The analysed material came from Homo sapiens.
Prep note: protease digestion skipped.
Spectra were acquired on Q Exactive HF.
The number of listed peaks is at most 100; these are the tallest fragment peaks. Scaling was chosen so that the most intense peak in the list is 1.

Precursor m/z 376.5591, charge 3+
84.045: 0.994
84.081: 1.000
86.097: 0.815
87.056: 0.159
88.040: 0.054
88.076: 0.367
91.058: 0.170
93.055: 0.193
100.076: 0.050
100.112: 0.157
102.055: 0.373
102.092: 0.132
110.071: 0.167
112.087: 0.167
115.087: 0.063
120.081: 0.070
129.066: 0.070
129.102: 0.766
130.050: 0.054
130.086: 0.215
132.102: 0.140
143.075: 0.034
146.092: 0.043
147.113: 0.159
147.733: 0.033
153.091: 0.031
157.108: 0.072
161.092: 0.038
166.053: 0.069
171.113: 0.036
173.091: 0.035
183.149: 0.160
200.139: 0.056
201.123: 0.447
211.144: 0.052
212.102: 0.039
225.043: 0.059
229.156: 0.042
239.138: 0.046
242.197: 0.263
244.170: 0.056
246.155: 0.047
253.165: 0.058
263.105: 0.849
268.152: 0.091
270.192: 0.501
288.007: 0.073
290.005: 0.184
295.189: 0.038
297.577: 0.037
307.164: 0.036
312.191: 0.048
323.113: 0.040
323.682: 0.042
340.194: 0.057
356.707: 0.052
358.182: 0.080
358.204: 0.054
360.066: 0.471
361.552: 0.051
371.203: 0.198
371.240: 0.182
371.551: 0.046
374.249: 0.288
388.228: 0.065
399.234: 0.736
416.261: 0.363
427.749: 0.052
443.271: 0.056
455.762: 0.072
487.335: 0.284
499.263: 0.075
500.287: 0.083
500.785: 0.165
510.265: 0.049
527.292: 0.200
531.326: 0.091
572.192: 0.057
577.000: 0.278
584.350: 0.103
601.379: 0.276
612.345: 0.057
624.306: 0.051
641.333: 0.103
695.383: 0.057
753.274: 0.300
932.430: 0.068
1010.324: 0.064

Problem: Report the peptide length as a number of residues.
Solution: 9 residues long.

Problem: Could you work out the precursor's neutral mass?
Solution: Computed: 1126.655 Da. Method: (m/z − 1.00728) × 3.

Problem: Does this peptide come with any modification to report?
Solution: No reportable modification.

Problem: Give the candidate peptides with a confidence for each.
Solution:
1) RIEQNIRAK (near certain, 99%)

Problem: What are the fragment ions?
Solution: 84.081 [immonium K-NH3], 84.045 [immonium E-H2O], 86.097 [immonium L/I], 129.102 [y1-H2O], 399.234 [b3], 270.192 [b2], 201.123 [y2-NH3], 102.055 [immonium E], 374.249 [y3], 487.335 [y4], 601.379 [y5], 242.197 [a2], 130.086 [y1-NH3], 527.292 [b4], 371.240 [a3], 112.087 [immonium R-NH3], 147.113 [y1], 87.056 [immonium N], 641.333 [b5], 584.350 [y5-NH3], 455.762 [b7^2], 253.165 [b2-NH3], 244.170 [y4^2], 200.139 [y2-H2O], 356.707 [y6-NH3^2], 624.306 [b5-NH3], 510.265 [b4-NH3]

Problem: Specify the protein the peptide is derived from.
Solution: Cytochrome P450 26A1 (CYP26A1, O43174), residues 246 to 254.

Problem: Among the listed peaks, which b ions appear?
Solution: b2, b3, b4, b5 and b7.

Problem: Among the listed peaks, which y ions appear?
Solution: y1, y3, y4 and y5.

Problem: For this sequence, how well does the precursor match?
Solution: Error in ppm: -1.4 (calculated m/z 376.5596).